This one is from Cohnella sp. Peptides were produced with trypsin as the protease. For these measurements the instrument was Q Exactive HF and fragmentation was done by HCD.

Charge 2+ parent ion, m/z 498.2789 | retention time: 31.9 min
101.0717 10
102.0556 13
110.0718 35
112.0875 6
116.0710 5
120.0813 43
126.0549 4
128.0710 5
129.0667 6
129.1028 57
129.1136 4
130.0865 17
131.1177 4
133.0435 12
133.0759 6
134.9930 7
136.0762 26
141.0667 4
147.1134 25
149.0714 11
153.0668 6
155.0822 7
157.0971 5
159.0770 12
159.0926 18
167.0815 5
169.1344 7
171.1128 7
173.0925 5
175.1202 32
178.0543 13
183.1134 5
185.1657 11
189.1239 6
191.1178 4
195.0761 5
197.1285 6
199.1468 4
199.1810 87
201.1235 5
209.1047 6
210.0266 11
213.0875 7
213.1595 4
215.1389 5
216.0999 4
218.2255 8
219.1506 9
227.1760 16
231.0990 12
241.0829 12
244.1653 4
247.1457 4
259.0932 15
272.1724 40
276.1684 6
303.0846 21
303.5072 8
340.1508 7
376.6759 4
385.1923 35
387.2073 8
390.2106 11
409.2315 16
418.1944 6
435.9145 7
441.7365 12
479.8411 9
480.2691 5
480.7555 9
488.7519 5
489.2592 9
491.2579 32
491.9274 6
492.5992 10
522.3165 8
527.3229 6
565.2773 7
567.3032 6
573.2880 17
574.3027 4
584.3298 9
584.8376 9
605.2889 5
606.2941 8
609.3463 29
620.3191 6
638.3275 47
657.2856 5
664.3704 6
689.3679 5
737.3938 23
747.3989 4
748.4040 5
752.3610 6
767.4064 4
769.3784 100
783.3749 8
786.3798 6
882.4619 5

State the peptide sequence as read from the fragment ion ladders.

Precursor m/z = 498.2789, charge = 2+, neutral mass = 994.543 Da.

With water plus a proton (19.018) as the starting point, the y ladder from the C-terminus reads:
y1 175.1202: +156.1024 = R
y2 272.1724: +97.0522 = P
y3 409.2315: +137.0591 = H
y4 522.3165: +113.0850 = L/I
y5 609.3463: +87.0298 = S
y6 769.3784: +160.0321 = C(+57.02)
y7 882.4619: +113.0835 = L/I
Remaining mass between the last y ion and MH+: 113.09 = L/I

b series, N-terminal residue first, counted from a proton (1.007):
b2 227.1760: +226.1687 = perhaps L/I + L/I
b3 387.2073: +160.0313 = C(+57.02)

The match is the peptide LIC(+57.02)SLHPR. Its calculated mass is 994.538 Da. Note that the steps do not separate L from I.

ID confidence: almost certain
Assignments: {"110.0718": "imm H", "112.0875": "imm R-NH3", "129.1136": "imm R", "133.0435": "imm C(cam)", "175.1202": "y1", "199.1810": "a2", "227.1760": "b2", "272.1724": "y2", "376.6759": "y6-NH3(2+)", "385.1923": "y6(2+)", "387.2073": "b3", "409.2315": "y3", "441.7365": "y7(2+)", "522.3165": "y4", "609.3463": "y5", "769.3784": "y6", "882.4619": "y7"}